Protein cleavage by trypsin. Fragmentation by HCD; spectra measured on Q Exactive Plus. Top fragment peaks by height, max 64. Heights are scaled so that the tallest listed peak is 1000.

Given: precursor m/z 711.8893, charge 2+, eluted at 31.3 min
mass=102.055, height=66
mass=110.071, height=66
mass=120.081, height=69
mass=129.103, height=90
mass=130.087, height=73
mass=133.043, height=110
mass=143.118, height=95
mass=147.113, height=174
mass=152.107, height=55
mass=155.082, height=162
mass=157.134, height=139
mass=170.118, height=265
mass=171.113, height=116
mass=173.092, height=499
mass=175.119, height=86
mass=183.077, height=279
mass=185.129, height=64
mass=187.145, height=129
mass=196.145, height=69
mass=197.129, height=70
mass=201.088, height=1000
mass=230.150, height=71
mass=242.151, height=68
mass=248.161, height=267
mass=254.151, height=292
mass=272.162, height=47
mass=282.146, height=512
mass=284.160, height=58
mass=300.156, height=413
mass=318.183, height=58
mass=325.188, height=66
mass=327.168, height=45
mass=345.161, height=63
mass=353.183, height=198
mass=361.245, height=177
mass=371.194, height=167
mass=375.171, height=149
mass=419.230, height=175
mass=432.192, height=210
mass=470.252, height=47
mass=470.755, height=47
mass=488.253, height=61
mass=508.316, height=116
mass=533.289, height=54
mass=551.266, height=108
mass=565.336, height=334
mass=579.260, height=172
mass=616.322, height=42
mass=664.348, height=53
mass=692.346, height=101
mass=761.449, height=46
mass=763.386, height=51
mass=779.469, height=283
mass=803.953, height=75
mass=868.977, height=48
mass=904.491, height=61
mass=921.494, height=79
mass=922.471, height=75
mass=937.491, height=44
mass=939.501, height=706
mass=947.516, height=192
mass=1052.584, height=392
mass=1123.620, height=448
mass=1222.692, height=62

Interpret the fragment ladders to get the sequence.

The precursor's neutral mass is 1421.764 Da, given m/z 711.8893 and charge 2+.

The y series is read from the C-terminus and starts from water plus a proton (19.018):
y1 147.113: +128.095 = K
y2 248.161: +101.048 = T
y3 361.245: +113.084 = L/I
y4 508.316: +147.071 = F
y5 565.336: +57.020 = G
y ion 779.469: +214.133 = a gap that may be L/I + T (this step gives no order)
y ion 939.501: +160.032 = C(+57.02)
y ion 1052.584: +113.083 = L/I
y ion 1123.620: +71.036 = A
y ion 1222.692: +99.072 = V
Gap from the last y ion to MH+: 200.08 = a gap that may be A + E (this step gives no order)

b series, reading in from the N-terminus, initial value a proton (1.007):
b2 201.088: +200.081 = a gap that may be A + E (this step gives no order)
b3 300.156: +99.068 = V
b4 371.194: +71.038 = A

The steps fix [200.081 Da]VALC(+57.02)[214.133 Da]GFLTK, where a mass stands for residues that they leave open. L stands for leucine or isoleucine, which have the same mass.

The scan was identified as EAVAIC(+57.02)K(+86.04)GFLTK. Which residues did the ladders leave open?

- EA: calculated 200.080, observed 200.081
- K(+86.04): calculated 214.132, observed 214.133
Total: 1421.759 Da calculated, 1421.764 Da from the precursor.

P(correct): 90%
Annotation: y1 147.113; y2 248.161; y3 361.245; y4 508.316; y5 565.336; y6 779.469; y7 939.501; y7^2+ 470.252; y8 1052.584; y9 1123.620; y10 1222.692; b2 201.088; b3 300.156; b4 371.194; y1-H2O 129.103; y1-NH3 130.087; y2-H2O 230.150; y7-H2O 921.494; y7-NH3 922.471; b2-H2O 183.077; b3-H2O 282.146; b4-H2O 353.183; a1 102.055; a2 173.092; a3 272.162; internal-AV-CO 143.118; internal-AI-CO 157.134; internal-AV 171.113; internal-AI 185.129; internal-AVA 242.151; internal-GFL 318.183; internal-AIC(+57.02) 345.161; internal-C(+57.02)K(+86.04) 375.171; internal-K(+86.04)GF 419.230; internal-C(+57.02)K(+86.04)G 432.192; internal-IC(+57.02)K(+86.04) 488.253; internal-C(+57.02)K(+86.04)GF 579.260; imm(F) 120.081; imm(C(cam)) 133.043; y7^2+ 13C 470.755